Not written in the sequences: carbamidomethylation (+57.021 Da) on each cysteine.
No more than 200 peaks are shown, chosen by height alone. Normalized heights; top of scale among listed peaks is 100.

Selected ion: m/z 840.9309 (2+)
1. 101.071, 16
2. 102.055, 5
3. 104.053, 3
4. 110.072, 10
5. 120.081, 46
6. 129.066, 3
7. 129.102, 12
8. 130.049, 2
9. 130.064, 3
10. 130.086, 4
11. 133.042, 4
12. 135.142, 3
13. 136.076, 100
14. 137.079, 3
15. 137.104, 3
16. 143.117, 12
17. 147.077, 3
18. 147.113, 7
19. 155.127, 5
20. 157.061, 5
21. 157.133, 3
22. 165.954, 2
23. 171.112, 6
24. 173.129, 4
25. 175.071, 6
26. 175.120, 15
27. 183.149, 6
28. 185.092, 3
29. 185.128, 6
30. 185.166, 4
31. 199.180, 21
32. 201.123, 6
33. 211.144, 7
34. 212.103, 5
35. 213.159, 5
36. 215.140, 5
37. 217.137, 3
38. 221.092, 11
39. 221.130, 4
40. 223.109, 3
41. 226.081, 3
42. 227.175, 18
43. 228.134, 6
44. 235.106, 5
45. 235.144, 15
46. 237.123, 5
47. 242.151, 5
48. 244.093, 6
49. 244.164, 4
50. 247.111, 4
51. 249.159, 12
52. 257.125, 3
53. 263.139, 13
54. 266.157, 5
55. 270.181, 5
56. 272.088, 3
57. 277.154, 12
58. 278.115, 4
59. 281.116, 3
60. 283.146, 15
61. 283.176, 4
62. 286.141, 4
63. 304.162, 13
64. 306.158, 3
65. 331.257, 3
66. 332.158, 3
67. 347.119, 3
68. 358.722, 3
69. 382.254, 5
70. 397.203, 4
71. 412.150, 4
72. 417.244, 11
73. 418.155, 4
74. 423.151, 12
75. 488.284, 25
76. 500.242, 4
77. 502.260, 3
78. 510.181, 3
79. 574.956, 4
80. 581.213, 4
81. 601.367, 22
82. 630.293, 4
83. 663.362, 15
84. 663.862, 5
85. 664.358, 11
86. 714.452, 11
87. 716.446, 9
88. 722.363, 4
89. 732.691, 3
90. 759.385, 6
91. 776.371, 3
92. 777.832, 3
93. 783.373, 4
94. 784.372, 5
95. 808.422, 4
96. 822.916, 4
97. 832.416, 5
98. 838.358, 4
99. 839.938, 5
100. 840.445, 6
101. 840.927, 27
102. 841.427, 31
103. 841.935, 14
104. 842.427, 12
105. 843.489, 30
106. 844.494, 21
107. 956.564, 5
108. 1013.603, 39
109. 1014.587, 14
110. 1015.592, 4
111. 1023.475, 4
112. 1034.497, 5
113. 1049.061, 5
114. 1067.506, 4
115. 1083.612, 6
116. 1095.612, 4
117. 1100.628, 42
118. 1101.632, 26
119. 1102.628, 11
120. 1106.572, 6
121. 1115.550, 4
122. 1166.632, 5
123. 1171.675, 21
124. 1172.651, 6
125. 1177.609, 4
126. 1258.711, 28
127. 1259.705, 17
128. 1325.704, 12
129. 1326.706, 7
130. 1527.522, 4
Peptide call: YGN[+0.9840]SSASGIEILAIER
ID confidence: high, 99%
Mods: deamidation on N3
Formula: C72H117N19O27
Calculated mass: 1679.8366 Da
Bond coverage: 14 of 15
Stretches of unproven order: N3-S4
Peaks accounted for: immonium E 102.055, immonium Y 136.076, immonium Y isotope 137.079, internal GI-CO 143.117, internal SS-CO 147.077, internal SS-H2O 157.061, internal LA-CO 157.133, internal GI 171.112, internal SS 175.071, y1+ 175.120, internal LA 185.128, internal IL-CO 199.180, b2+ 221.092, internal IL 227.175, y2+ 304.162, internal GN[+0.9840]SS 347.119, y3+ 417.244, b4+ 423.151, y4+ 488.284, b5+ 510.181, b6+ 581.213, y5+ 601.367, y6+ 714.452, y14-NH3++ 722.363, y15++ 759.385, precursor-NH3++ 832.416, b9+ 838.358, precursor++ 840.927, precursor++ isotope 841.427, precursor++ 2nd isotope 841.935, y7+ 843.489, y7+ isotope 844.494, y8+ 956.564, y9+ 1013.603, y10-NH3+ 1083.612, y10+ 1100.628, y10+ isotope 1101.632, y10+ 2nd isotope 1102.628, y11+ 1171.675, y12+ 1258.711, y12+ isotope 1259.705

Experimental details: The sample material stems from Homo sapiens. Recorded for this sample: material: prostate tissue (FFPE); method: Super-SILAC spike-in, Q Exactive; extract: whole cell protein extract, FASP, SAX fractionated. The peptides result from digestion with trypsin. Ion dissociation was performed by HCD.